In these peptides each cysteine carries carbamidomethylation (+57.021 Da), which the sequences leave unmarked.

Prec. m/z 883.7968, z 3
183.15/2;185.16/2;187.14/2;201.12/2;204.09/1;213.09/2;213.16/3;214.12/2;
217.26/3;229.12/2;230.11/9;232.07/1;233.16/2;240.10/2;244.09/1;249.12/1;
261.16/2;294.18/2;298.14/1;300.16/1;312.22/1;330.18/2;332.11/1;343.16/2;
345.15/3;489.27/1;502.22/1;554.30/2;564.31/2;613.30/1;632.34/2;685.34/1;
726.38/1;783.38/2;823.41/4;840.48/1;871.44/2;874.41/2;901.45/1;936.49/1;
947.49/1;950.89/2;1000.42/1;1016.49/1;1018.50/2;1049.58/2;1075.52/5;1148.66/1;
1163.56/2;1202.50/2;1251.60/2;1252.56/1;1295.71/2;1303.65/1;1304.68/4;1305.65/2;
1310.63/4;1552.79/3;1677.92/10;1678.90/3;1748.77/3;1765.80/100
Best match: GGVEQATDDVPLTAFVLISMHHALK - 90%
Monoisotopic mass: 2648.3632 Da
Explained intensity: 11%
Backbone bonds with an ion: 8 of 24
From protein: Complement C4-B isoform X1 (c4, F1Q4X5)
Taxon: Danio rerio
Measured neutral mass: 2648.369 Da
Stretches of unproven order: G1-V3, Q5-V10, P11-A14, S19-K25
Fragment annotation:
183.15/2 [unassigned];185.16/2 [unassigned];187.14/2 [unassigned];201.12/2 [unassigned];204.09/1 [unassigned];213.09/2 [unassigned];213.16/3 [unassigned];214.12/2 [b3];
217.26/3 [unassigned];229.12/2 [unassigned];230.11/9 [unassigned];232.07/1 [unassigned];233.16/2 [unassigned];240.10/2 [unassigned];244.09/1 [unassigned];249.12/1 [unassigned];
261.16/2 [unassigned];294.18/2 [unassigned];298.14/1 [unassigned];300.16/1 [unassigned];312.22/1 [unassigned];330.18/2 [unassigned];332.11/1 [unassigned];343.16/2 [b4];
345.15/3 [unassigned];489.27/1 [unassigned];502.22/1 [unassigned];554.30/2 [unassigned];564.31/2 [unassigned];613.30/1 [unassigned];632.34/2 [unassigned];685.34/1 [unassigned];
726.38/1 [unassigned];783.38/2 [unassigned];823.41/4 [y7];840.48/1 [unassigned];871.44/2 [unassigned];874.41/2 [unassigned];901.45/1 [unassigned];936.49/1 [y8];
947.49/1 [unassigned];950.89/2 [unassigned];1000.42/1 [unassigned];1016.49/1 [unassigned];1018.50/2 [unassigned];1049.58/2 [y9];1075.52/5 [unassigned];1148.66/1 [y10];
1163.56/2 [unassigned];1202.50/2 [unassigned];1251.60/2 [unassigned];1252.56/1 [unassigned];1295.71/2 [y11];1303.65/1 [unassigned];1304.68/4 [unassigned];1305.65/2 [unassigned];
1310.63/4 [unassigned];1552.79/3 [unassigned];1677.92/10 [y15];1678.90/3 [unassigned];1748.77/3 [unassigned];1765.80/100 [unassigned]

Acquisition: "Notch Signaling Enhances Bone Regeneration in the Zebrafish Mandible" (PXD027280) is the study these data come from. Organism: Danio rerio. Sample details: material: regenerating mandible tissue. Digestion: trypsin. The experiment used Q Exactive HF as its mass spectrometer. The peak lists were processed by MaxQuant, which moves fragments of known charge to their 1+ m/z.